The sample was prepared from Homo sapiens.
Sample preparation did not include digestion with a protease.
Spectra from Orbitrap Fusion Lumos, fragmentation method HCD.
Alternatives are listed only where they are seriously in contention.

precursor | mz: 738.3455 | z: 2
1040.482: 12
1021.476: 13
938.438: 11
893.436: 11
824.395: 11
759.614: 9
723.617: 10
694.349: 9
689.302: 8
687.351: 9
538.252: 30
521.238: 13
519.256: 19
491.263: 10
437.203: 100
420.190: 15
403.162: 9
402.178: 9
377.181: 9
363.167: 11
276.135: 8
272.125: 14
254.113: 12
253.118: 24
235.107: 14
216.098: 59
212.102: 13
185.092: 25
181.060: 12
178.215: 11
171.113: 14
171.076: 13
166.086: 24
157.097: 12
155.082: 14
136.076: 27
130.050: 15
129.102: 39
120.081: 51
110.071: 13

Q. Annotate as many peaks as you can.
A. 166.09 -> y1 +F, 253.12 -> y2 +S, 437.20 -> y4 +PS, 538.25 -> y5 +T, 216.10 -> b2 +SQ, 363.17 -> b3 +F, 420.19 -> b4 +G, 519.26 -> b5 +V, 938.44 -> b9, 235.11 -> y2-H2O, 402.18 -> b4-H2O, 403.16 -> b4-NH3, 1021.48 -> b10-H2O, 491.26 -> a5, 129.10 -> GV-CO internal, 157.10 -> GV internal, 185.09 -> PS internal, 254.11 -> PSS-H2O internal, 272.13 -> PSS internal, 276.14 -> QF internal, 377.18 -> FQT internal, 120.08 -> imm(F)

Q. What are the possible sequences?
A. {"SQFGVGSFQTPSSF": "almost certain"}

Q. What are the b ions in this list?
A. b2, b3, b4, b5 and b9.

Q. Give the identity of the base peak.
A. m/z: 437.203 | Ion: y4 | Description: the last 4 residues (PSSF), charge 1+

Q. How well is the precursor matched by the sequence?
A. The deviation from the calculated m/z of 738.3437 is +2.4 ppm.